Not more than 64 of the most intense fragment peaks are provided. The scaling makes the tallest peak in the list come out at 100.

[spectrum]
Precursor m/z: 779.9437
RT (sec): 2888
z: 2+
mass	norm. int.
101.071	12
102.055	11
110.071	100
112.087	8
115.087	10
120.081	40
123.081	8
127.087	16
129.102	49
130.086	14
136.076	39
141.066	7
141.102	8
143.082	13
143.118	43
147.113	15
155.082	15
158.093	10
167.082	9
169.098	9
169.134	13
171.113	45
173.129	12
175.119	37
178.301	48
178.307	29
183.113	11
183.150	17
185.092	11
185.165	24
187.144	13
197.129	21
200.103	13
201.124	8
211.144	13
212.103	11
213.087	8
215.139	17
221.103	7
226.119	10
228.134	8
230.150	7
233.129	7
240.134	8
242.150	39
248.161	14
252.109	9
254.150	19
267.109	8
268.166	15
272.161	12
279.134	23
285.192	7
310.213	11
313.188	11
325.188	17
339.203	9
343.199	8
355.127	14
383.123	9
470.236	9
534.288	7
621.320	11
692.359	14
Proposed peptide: GLAAAGLTLVASGGTATK - 90%
Mods: none | Formula: C67H119N19O23 | Calculated monoisotopic mass: 1557.8726 Da | Precursor mass error: +0.1 ppm | Share of listed intensity explained: 30% | Bond coverage: 8 of 17 | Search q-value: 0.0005 | Protein: Bifunctional purine biosynthesis protein ATIC (O3P69_017433, A0AAW0TWC8) | Order taken from the database: G1-L2, A5-V10, G13-A16
Peaks accounted for:
mz,ion
147.113,y(1)
248.161,y(2)
534.288,y(6)
621.320,y(7)
692.359,y(8)
171.113,b(2)
242.150,b(3)
313.188,b(4)
129.102,y(1)-H2O
130.086,y(1)-NH3
230.150,y(2)-H2O
143.118,a(2)
285.192,a(4)
200.103,internal AAG
254.150,internal GLT-H2O
272.161,internal GLT
343.199,internal AGLT

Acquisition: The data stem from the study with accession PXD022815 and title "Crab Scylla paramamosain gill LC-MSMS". Sample organism: Scylla paramamosain. Digestion enzyme: trypsin. These are HCD spectra acquired on Orbitrap Fusion Lumos.